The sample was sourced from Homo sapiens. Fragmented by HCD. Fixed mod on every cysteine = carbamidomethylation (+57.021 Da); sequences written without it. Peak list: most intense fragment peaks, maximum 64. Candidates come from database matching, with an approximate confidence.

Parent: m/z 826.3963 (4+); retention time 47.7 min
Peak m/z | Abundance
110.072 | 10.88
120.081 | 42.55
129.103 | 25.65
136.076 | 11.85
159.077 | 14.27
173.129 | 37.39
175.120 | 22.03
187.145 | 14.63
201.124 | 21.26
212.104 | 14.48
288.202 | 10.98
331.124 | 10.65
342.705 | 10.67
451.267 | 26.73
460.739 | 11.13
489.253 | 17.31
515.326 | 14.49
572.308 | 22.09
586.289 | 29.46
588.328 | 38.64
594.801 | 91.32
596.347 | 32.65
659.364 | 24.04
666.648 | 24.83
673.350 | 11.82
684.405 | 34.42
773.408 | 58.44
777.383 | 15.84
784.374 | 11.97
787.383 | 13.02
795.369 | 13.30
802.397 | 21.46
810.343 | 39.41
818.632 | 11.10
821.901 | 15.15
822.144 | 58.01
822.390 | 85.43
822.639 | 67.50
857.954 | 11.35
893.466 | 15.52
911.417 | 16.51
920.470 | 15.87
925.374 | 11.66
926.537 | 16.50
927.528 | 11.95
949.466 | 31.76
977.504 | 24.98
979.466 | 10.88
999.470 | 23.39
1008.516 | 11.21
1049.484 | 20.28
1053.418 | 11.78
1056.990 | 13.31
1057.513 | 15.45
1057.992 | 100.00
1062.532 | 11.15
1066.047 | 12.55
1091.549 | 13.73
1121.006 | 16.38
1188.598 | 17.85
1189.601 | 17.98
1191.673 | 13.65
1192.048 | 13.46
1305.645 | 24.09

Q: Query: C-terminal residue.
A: R, that is, arginine.

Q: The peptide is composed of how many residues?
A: Residue count: 28.

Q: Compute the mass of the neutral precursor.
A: (m/z − 1.00728) × 4 = 3301.556 Da.

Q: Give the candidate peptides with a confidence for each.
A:
* SAGDKLTEFLQDPDRYYDPNGFNAHYLR (0.99)

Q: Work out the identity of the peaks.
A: imm. H = 110.072; imm. F = 120.081; imm. Y = 136.076; b2 = 159.077; y1 = 175.120; int PN = 212.104; y2 = 288.202; b4 = 331.124; y3 = 451.267; y7++ = 460.739; y8++ = 489.253; b6 = 572.308; y10-NH3++ = 586.289; y4 = 588.328; y10++ = 594.801; y5 = 659.364; y16+++ = 666.648; b7 = 673.350; y6 = 773.408; b8-H2O = 784.374; b8 = 802.397; int PDRYYD = 810.343; p-H2O++++ = 821.901; p-NH3++++ = 822.144; p-NH3++++ iso1 = 822.390; p-NH3++++ iso2 = 822.639; y7 = 920.470; b9 = 949.466; y8 = 977.504; y16++ = 999.470; b18-NH3++ = 1049.484; y17++ = 1056.990; b18++ = 1057.992; b10 = 1062.532; y9 = 1091.549; y18++ = 1121.006; y10 = 1188.598; y10 iso1 = 1189.601; b21++ = 1192.048; b12 = 1305.645

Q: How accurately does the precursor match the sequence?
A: Calculation gives m/z 826.3930, hence an error of +4.0 ppm.